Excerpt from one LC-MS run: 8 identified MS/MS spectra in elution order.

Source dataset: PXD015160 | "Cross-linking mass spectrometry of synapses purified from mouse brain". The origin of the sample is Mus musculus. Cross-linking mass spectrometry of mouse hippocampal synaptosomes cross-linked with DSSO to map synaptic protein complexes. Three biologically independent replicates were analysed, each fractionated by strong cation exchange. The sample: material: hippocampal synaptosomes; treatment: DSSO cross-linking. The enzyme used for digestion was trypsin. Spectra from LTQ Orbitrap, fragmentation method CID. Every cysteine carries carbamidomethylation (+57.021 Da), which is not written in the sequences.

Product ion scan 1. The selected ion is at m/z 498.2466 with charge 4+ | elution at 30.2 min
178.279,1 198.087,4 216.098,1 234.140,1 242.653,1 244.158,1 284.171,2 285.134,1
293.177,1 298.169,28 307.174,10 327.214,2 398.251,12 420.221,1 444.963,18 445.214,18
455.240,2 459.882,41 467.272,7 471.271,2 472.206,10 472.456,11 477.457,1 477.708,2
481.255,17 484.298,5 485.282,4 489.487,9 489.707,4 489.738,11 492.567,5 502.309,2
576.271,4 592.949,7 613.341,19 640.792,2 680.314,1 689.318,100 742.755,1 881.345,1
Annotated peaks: 576.271 [y10 2+] | 640.792 [y11 2+] | 689.318 [y12 2+] | 459.882 [y12 3+] | 327.214 [b3] | 398.251 [b4] | 485.282 [b5] | 613.341 [b6] | 307.174 [b6 2+] | 420.221 [b8 2+] | 680.314 [y12-H2O 2+] | 467.272 [b5-H2O] | 234.140 [b5-H2O 2+] | 298.169 [b6-H2O 2+] | 198.087 [internal SQ-H2O] | 216.098 [internal SQ]
ID: RAVASQPESM[Oxidation]DAVERAEK - fairly high, 90%
Modifications: oxidation on M10; Organism: Mus musculus

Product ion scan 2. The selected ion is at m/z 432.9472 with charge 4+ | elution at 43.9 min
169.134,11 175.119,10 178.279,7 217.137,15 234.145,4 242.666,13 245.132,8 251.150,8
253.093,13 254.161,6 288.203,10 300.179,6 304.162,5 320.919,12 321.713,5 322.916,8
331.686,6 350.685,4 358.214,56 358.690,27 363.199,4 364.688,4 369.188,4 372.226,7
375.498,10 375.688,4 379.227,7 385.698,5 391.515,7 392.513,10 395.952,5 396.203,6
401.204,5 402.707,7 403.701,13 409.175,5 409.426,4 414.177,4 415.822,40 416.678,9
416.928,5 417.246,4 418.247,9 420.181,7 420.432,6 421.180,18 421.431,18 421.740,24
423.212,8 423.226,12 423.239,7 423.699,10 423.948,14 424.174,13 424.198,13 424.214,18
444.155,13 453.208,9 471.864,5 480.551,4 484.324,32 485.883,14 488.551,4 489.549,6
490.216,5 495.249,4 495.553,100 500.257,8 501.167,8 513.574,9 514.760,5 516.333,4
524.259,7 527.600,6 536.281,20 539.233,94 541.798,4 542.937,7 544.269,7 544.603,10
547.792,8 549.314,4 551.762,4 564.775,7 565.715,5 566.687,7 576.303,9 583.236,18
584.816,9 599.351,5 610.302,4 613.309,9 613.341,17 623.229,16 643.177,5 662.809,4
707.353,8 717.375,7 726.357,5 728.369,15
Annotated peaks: 175.119 [y1] | 288.203 [y2] | 484.324 [y4] | 242.666 [y4 2+] | 599.351 [y5] | 300.179 [y5 2+] | 421.740 [y7 2+] | 662.809 [y11 2+] | 495.553 [y12 3+] | 539.233 [y13 3+] | 245.132 [b2] | 444.155 [b7 2+] | 565.715 [b9 2+] | 623.229 [b10 2+] | 415.822 [b10 3+] | 217.137 [a2]
ID: IMCHDDDDKDPVLR - high, 99%
Modifications: only the fixed ones; Organism: Mus musculus

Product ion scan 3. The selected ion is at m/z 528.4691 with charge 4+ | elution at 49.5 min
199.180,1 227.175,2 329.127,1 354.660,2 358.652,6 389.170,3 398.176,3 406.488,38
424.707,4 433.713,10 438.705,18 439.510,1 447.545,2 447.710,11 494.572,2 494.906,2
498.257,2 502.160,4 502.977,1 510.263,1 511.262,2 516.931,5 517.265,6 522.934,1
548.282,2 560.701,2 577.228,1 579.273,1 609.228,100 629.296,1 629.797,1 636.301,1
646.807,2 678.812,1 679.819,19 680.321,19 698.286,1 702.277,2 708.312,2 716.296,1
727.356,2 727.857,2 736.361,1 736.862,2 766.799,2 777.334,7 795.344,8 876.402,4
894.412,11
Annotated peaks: 716.296 [y5] | 358.652 [y5 2+] | 560.701 [y8 2+] | 609.228 [y9 2+] | 406.488 [y9 3+] | 439.510 [y10 3+] | 702.277 [y11 2+] | 766.799 [y12 2+] | 579.273 [b5] | 708.312 [b6] | 354.660 [b6 2+] | 795.344 [b7] | 398.176 [b7 2+] | 894.412 [b8] | 447.710 [b8 2+] | 698.286 [b12 2+] | 577.228 [y9-CH4SO 2+] | 777.334 [b7-H2O] | 389.170 [b7-H2O 2+] | 876.402 [b8-H2O] | 438.705 [b8-H2O 2+] | 680.321 [a6] | 502.160 [internal PCED] | 548.282 [internal PHLAE]
ID: CPHLAESVPCEDPM[Oxidation]CHR - fairly high, 90%
Modifications: oxidation on M14; Organism: Mus musculus

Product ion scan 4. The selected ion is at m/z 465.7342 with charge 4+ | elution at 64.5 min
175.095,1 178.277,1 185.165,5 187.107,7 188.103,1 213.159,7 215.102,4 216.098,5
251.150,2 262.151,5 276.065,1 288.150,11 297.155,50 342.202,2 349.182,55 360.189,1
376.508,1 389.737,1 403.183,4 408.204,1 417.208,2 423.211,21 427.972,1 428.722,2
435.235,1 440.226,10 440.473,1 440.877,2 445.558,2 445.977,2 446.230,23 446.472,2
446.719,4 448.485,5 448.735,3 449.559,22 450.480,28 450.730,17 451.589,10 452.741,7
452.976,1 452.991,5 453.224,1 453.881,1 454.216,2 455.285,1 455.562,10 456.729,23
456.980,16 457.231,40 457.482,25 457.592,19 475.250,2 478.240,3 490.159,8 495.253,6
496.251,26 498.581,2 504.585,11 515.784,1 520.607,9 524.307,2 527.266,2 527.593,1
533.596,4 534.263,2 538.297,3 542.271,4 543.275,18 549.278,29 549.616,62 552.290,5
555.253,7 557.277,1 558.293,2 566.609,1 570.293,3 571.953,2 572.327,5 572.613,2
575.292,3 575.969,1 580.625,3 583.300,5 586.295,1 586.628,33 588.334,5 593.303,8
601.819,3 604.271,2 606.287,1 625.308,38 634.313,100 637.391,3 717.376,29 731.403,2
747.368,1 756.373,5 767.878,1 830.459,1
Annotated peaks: 262.151 [y2] | 349.182 [y3] | 175.095 [y3 2+] | 496.251 [y4] | 593.303 [y5] | 297.155 [y5 2+] | 457.592 [y12 3+] | 549.278 [y14 3+] | 215.102 [b2] | 490.159 [b4] | 542.271 [b9 2+] | 634.313 [b11 2+] | 423.211 [b11 3+] | 455.562 [b12 3+] | 756.373 [b13 2+] | 504.585 [b13 3+] | 533.596 [b14 3+] | 478.240 [y4-H2O] | 575.292 [y5-H2O] | 288.150 [y5-H2O 2+] | 625.308 [b11-H2O 2+] | 747.368 [b13-H2O 2+] | 187.107 [a2] | 276.065 [internal CD]
ID: DVCDLRRPAPSPFSSR - fairly high, 90%
Modifications: only the fixed ones; Organism: Mus musculus

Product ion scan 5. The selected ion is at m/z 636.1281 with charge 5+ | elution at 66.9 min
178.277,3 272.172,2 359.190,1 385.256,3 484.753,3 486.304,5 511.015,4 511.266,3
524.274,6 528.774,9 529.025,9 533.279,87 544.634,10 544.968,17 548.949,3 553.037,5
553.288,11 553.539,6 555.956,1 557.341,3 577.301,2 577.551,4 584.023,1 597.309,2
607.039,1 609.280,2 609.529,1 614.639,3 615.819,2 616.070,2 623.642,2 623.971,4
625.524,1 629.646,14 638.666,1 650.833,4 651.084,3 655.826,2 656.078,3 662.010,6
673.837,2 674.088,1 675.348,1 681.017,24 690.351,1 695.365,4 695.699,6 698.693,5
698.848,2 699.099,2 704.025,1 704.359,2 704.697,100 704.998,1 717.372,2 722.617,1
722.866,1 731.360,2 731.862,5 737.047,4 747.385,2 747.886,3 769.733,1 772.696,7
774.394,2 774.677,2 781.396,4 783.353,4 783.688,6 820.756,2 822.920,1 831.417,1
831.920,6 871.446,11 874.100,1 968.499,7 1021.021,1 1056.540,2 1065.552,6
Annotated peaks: 272.172 [y2] | 385.256 [y3] | 486.304 [y4] | 557.341 [y5] | 717.372 [y6] | 359.190 [y6 2+] | 774.394 [y7] | 871.446 [y8] | 968.499 [y9] | 484.753 [y9 2+] | 1065.552 [y10] | 533.279 [y10 2+] | 597.309 [y12 2+] | 747.385 [b15 2+] | 662.010 [b21 3+] | 1021.021 [b22 2+] | 681.017 [b22 3+] | 1056.540 [b23 2+] | 704.697 [b23 3+] | 737.047 [b24 3+] | 820.756 [b27 3+] | 874.100 [b28 3+] | 524.274 [y10-H2O 2+] | 747.886 [b15 2+ isotope]
ID: GPSSSATLPRPPHHAPPGPAAGAPPPGCATLPR - fairly high, 90%
Modifications: only the fixed ones; Organism: Mus musculus

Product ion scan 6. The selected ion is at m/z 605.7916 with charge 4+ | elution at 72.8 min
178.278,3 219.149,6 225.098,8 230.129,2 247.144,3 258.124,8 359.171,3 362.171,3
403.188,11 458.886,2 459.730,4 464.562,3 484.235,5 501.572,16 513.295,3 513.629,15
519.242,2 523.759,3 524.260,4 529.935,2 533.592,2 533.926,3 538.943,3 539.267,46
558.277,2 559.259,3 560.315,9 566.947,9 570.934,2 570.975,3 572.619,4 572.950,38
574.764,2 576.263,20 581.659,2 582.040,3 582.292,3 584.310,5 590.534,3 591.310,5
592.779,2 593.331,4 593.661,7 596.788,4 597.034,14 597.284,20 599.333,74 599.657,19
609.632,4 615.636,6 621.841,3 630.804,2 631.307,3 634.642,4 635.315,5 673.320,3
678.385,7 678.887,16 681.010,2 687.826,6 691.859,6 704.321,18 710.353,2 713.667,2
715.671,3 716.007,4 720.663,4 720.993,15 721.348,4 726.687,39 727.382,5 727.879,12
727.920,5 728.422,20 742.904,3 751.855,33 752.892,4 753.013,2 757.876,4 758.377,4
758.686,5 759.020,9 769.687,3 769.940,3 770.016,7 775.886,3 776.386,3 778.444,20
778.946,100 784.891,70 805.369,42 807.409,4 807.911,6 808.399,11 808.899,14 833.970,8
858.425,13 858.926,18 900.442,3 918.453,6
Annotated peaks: 519.242 [y4] | 576.263 [y5] | 704.321 [y6] | 805.369 [y7] | 403.188 [y7 2+] | 918.453 [y8] | 459.730 [y8 2+] | 523.759 [y9 2+] | 225.098 [b2] | 630.804 [b11 2+] | 687.826 [b12 2+] | 458.886 [b12 3+] | 751.855 [b13 2+] | 501.572 [b13 3+] | 808.399 [b14 2+] | 539.267 [b14 3+] | 858.926 [b15 2+] | 572.950 [b15 3+] | 615.636 [b16 3+] | 634.642 [b17 3+] | 715.671 [b19 3+] | 758.686 [b20 3+] | 900.442 [y8-H2O] | 721.348 [y13-H2O 2+] | 631.307 [b11 2+ isotope] | 716.007 [b19 3+ isotope] | 759.020 [b20 3+ isotope] | 808.899 [b14 2+ isotope]
ID: SHPPLHEYADLNQLTQGDQEK - high, 99%
Modifications: none; Organism: Mus musculus

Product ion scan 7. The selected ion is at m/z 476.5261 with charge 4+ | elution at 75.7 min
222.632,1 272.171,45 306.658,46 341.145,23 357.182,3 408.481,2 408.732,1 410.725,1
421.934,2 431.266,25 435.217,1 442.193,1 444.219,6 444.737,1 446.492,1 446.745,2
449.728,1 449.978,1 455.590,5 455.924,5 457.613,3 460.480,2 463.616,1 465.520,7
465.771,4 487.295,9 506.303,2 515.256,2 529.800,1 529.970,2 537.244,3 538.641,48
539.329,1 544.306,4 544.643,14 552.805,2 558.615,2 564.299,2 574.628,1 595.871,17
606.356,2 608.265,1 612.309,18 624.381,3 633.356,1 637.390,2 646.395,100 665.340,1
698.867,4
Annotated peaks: 272.171 [y2] | 444.219 [y4] | 515.256 [y5] | 612.309 [y6] | 306.658 [y6 2+] | 357.182 [y7 2+] | 624.381 [b6] | 539.329 [b10 2+] | 595.871 [b11 2+] | 646.395 [b12 2+] | 431.266 [b12 3+] | 463.616 [b13 3+] | 487.295 [b14 3+] | 506.303 [b15 3+] | 544.643 [b16 3+] | 637.390 [b12-H2O 2+] | 341.145 [internal PAGD]
ID: GRLLSPRPSLLTPAGDPR - fairly high, 90%
Modifications: none; Organism: Mus musculus

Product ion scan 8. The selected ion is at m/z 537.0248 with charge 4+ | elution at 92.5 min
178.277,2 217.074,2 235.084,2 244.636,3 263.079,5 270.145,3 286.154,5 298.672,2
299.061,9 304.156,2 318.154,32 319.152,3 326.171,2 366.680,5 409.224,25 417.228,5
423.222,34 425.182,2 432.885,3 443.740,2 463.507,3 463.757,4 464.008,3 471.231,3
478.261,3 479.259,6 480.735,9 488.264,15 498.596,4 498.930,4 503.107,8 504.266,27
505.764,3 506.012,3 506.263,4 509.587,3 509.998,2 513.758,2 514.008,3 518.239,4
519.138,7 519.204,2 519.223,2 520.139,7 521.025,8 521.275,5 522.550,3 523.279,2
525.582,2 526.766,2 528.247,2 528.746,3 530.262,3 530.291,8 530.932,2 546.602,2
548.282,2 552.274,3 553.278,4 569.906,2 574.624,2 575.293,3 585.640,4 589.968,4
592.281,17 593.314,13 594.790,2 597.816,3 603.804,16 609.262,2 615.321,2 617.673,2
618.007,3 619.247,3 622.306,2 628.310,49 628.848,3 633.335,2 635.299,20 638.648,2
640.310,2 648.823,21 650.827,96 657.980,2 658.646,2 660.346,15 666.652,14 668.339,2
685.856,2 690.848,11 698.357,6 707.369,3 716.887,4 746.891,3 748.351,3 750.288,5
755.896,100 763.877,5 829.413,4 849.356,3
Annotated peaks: 443.740 [y7 2+] | 479.259 [y8 2+] | 593.314 [y10 2+] | 650.827 [y11 2+] | 707.369 [y12 2+] | 755.896 [y13 2+] | 504.266 [y13 3+] | 829.413 [y14 2+] | 553.278 [y14 3+] | 417.228 [b3] | 488.264 [b4] | 244.636 [b4 2+] | 635.299 [b5] | 318.154 [b5 2+] | 366.680 [b6 2+] | 423.222 [b7 2+] | 480.735 [b8 2+] | 594.790 [b10 2+] | 286.154 [y4-H2O 2+] | 746.891 [y13-H2O 2+] | 521.025 [precursor-CH4SO 4+] | 326.171 [internal PLD] | 521.275 [precursor-CH4SO 4+ isotope]
ID: RM[Oxidation]LAM[Oxidation]PLDLDALSPEERR - fairly high, 90%
Modifications: oxidation on M2 and oxidation on M5; Organism: Mus musculus